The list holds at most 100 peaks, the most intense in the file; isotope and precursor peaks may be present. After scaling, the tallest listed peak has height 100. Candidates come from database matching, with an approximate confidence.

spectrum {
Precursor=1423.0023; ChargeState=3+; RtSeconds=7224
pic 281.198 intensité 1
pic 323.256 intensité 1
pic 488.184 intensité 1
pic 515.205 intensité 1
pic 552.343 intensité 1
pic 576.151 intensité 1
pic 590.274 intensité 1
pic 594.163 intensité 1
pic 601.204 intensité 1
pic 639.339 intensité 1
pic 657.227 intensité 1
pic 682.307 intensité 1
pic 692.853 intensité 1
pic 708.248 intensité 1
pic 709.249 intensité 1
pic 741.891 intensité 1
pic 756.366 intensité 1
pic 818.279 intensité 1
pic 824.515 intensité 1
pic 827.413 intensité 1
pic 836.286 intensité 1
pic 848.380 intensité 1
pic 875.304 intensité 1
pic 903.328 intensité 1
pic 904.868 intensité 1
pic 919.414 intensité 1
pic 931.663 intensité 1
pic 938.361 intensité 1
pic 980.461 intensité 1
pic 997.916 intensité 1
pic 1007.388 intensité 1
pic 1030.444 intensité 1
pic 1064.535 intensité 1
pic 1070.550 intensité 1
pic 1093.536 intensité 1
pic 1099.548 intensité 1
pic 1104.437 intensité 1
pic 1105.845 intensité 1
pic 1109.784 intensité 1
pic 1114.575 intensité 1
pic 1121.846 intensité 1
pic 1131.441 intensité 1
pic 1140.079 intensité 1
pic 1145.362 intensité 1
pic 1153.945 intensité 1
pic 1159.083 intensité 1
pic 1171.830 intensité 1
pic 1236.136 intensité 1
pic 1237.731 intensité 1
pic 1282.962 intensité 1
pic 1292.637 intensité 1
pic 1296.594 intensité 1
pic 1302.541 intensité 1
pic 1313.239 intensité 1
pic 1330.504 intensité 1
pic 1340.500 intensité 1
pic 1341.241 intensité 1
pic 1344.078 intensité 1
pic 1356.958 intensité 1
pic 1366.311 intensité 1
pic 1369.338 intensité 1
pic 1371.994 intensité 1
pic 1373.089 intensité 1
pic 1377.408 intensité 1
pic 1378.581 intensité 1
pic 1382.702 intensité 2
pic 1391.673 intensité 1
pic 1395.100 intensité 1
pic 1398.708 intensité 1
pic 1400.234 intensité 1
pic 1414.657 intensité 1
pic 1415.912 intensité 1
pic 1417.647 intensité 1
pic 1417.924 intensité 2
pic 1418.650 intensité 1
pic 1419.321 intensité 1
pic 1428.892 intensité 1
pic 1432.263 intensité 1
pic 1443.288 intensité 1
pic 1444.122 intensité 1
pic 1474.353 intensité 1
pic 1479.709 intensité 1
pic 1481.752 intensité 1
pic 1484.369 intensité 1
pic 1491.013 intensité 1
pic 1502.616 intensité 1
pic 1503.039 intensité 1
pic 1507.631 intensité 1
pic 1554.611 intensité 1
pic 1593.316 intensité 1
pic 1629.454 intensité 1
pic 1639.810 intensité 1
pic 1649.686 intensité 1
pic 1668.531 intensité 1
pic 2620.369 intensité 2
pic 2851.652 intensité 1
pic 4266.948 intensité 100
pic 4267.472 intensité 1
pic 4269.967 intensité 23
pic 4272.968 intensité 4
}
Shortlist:
* EM[Oxidation]DSDIETM[Oxidation]QQTIEDLEVASDPLYVPDPDPTKFPVNR | 60%
Neutral mass: 4265.985 Da
Fragment matches: 4266.948 (prec), 1382.702 (y12), 818.279 (b7-18), 1554.611 (b13), 576.151 (b5-18), 594.163 (b5), 1064.535 (y19^2), 1292.637 (y23^2), 1340.500 (b11), 1481.752 (y13), 836.286 (b7)

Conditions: Taxonomy: Homo sapiens. Biopsies lysed in HEN buffer with NBF-Cl; persulfidated proteins enriched (dimedone-based switch) or total proteome after methanol/chloroform precipitation; trypsin digestion, HLB desalting; nanoLC C18 gradient, timsTOF Pro 2 PASEF DDA; PEAKS Online. Experimental condition: material: esophageal biopsy. The digest was prepared with trypsin. Source instrument: timsTOF Pro 2.